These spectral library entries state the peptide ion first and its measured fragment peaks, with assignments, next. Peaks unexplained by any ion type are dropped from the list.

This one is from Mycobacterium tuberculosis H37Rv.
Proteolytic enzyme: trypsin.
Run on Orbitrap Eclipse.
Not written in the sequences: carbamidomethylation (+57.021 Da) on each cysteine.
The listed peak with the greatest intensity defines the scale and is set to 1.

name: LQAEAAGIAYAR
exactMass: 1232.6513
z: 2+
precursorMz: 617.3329
mz_values: [136.076,175.118,200.103,225.123,242.150,313.187,409.225,480.259,551.787,650.358,721.401,792.438,921.482,992.518,1103.551]
intensity_values: [0.06,0.11,0.04,0.11,0.32,0.13,0.04,0.10,0.10,0.29,0.26,0.34,0.29,1.00,0.08]
ion: ["imm. Y","y1","internal QA","b2-NH3","b2","b3","y3","y4","y11-H2O²⁺","y6","y7","y8","y9","y10","y11-NH3"]
Certainty: 0.99

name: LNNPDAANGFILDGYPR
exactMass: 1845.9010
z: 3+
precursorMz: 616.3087
mz_values: [120.081,136.076,175.119,228.135,255.147,272.171,431.264,492.258,607.286,720.369,810.395,815.439,833.454,867.415,1014.470]
intensity_values: [0.74,0.34,0.44,0.19,0.13,0.18,0.31,0.81,0.80,1.00,0.19,0.12,0.37,0.26,0.21]
ion: ["imm. F","imm. Y","y1","b2","y2-NH3","y2","internal GFIL","y4","y5","y6","y15²⁺","y7-H2O","y7","y16²⁺","b10"]
Certainty: 0.99

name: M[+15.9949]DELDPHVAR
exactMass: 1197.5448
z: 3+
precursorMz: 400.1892
mz_values: [110.071,143.118,158.092,171.113,175.119,199.071,209.140,217.082,229.128,235.119,237.135,241.646,245.077,246.157,263.071,290.172,308.172,328.115,345.226,392.112,404.229,482.285,556.227,579.339,694.366]
intensity_values: [0.26,0.14,0.08,0.06,0.44,0.09,0.09,0.09,0.05,0.36,0.09,1.00,0.07,0.25,0.12,0.69,0.05,0.13,0.80,0.14,0.04,0.56,0.05,0.31,0.05]
ion: ["imm. H","internal VA-CO","y1-NH3","internal VA","y1","b2-CH4SO","internal HV-CO","internal DE-CO","y2-NH3","internal PH","internal HV","y4²⁺","internal DE","y2","b2","y5²⁺","internal HVA","b3-CH4SO","y3","b3","y7²⁺","y4","b5-CH4SO","y5","y6"]
Certainty: 0.99

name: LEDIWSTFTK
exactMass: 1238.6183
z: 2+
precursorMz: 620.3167
mz_values: [120.081,129.102,130.087,147.113,159.092,201.124,215.139,229.119,243.134,245.077,248.161,358.162,395.230,415.197,496.278,565.303,583.311,751.374,769.391,882.474,979.486,997.501,1108.541,1109.544,1126.542]
intensity_values: [0.20,0.09,0.06,0.09,0.20,0.14,0.94,0.05,0.56,0.11,0.16,0.88,0.23,0.06,0.17,0.05,0.54,0.09,0.96,0.30,0.11,1.00,0.08,0.09,0.31]
ion: ["imm. F","y1-H2O","y1-NH3","y1","imm. W","internal DI-CO","a2","internal DI","b2","internal ED","y2","b3","y3","internal DIW","y4","y5-H2O","y5","y6-H2O","y6","y7","y8-H2O","y8","y9-H2O","y9-H2O+i","y9"]
Certainty: 0.99

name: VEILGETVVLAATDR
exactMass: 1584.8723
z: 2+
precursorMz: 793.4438
mz_values: [175.119,185.165,199.181,201.124,213.160,215.139,227.176,229.119,243.134,290.147,300.156,342.203,356.219,391.195,413.241,427.293,455.288,462.232,533.270,646.354,724.390,742.400,745.422,823.458,844.491,945.538,1074.579,1113.591,1131.602,1226.675,1244.685,1357.768]
intensity_values: [0.11,0.05,0.07,0.16,0.03,0.02,0.03,0.67,0.03,0.03,0.04,0.37,0.02,0.04,0.03,0.03,0.03,0.12,0.17,0.22,0.03,0.03,0.37,0.03,0.22,0.40,0.20,0.07,1.00,0.03,0.41,0.10]
ion: ["y1","internal VL-CO","internal IL-CO","a2","internal VL","internal EI-CO","internal IL","b2","internal EI","y2","internal LGE","b3","internal EIL","y3","internal EILG","a4","b4","y4","y5","y6","b7-H2O","b7","y7","b8-H2O","y8","y9","y10","y11-H2O","y11","y12-H2O","y12","y13"]
Certainty: 0.99